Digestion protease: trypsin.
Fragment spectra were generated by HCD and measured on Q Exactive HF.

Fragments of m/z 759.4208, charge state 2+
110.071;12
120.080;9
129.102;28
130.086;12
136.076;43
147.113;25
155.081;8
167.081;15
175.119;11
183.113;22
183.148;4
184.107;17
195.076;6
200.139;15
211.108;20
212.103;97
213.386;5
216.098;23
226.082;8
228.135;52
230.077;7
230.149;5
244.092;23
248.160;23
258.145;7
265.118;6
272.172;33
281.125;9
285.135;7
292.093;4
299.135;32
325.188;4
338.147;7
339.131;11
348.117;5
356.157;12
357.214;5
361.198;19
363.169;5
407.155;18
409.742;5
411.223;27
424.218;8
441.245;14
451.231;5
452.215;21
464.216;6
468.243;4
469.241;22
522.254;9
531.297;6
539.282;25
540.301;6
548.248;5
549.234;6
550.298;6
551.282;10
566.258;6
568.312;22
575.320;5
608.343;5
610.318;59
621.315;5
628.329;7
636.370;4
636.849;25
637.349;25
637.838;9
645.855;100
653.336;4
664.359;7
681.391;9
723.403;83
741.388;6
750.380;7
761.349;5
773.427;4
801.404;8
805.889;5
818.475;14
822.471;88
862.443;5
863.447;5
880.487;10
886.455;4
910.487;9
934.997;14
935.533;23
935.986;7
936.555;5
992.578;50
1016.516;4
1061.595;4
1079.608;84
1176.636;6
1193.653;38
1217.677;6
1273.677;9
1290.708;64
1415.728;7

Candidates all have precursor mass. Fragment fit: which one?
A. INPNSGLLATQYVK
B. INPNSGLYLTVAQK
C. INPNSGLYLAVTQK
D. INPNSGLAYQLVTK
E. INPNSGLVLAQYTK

E, that is, INPNSGLVLAQYTK.

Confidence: very strong, 99%
Fragment matches: 645.855 = y12^2, 212.103 = internal NP, 822.471 = y7, 1079.608 = y10, 723.403 = y6, 1290.708 = y12, 610.318 = y5, 228.135 = b2, 992.578 = y9, 136.076 = imm(Y), 1193.653 = y11, 299.135 = internal PNS, 129.102 = y1-H2O, 411.223 = y3, 637.349 = y12-H2O^2 iso1, 539.282 = y4, 636.849 = y12-H2O^2, 147.113 = y1, 248.160 = y2, 568.312 = internal PNSGLV, 469.241 = internal PNSGL, 211.108 = b2-NH3, 184.107 = internal NP-CO, 200.139 = a2, 130.086 = y1-NH3, 356.157 = internal PNSG, 281.125 = internal PNS-H2O, 522.254 = y4-NH3, 1273.677 = y12-NH3, 258.145 = internal SGL, 531.297 = y10-H2O^2, 265.118 = internal YT, 566.258 = b6-NH3, 464.216 = internal AQYT, 357.214 = internal SGLV, 230.149 = y2-H2O, 363.169 = internal AQY, 1061.595 = y10-H2O, 325.188 = b3